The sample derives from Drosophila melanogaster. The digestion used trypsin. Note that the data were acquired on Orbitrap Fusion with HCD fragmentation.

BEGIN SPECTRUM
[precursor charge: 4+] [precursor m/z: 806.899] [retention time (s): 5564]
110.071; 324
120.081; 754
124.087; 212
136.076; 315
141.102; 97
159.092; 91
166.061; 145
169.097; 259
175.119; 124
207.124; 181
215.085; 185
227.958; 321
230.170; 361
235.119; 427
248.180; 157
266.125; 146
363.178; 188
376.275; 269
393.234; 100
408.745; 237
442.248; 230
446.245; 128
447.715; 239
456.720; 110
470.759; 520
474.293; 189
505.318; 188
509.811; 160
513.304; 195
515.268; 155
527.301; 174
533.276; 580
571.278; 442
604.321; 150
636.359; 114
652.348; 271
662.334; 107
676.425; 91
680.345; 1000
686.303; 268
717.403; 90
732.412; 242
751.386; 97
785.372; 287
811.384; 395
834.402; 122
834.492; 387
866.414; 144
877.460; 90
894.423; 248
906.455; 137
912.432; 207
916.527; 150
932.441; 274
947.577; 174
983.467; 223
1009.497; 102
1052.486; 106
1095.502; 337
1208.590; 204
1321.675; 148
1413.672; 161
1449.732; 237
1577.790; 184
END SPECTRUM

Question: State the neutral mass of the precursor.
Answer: 3223.567 Da; that is (m/z − 1.00728) times 4.

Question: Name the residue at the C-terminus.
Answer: Arginine, i.e. R.

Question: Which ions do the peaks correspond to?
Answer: 175.119 -> y1; 571.278 -> y4; 686.303 -> y5; 785.372 -> y6; 932.441 -> y7; 1095.502 -> y8; 1208.590 -> y9; 1321.675 -> y10; 1449.732 -> y11; 1577.790 -> y12; 906.455 -> y14²⁺; 446.245 -> b2; 533.276 -> b3; 680.345 -> b4; 811.384 -> b5; 912.432 -> b6; 983.467 -> b7; 1413.672 -> b11; 515.268 -> b3-H2O; 662.334 -> b4-H2O; 894.423 -> b6-H2O; 652.348 -> a4; 207.124 -> internal-PH-CO; 235.119 -> internal-PH; 266.125 -> internal-HQ; 363.178 -> internal-PHQ; 604.321 -> internal-PHQQL; 717.403 -> internal-PHQQLL; 110.071 -> imm. H; 120.081 -> imm. F; 136.076 -> imm. Y; 230.170 -> intact tag

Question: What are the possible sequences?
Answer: [+229.1629]-SESFMTALTTDPHQQLLYFVDQHMR (prob. 99%)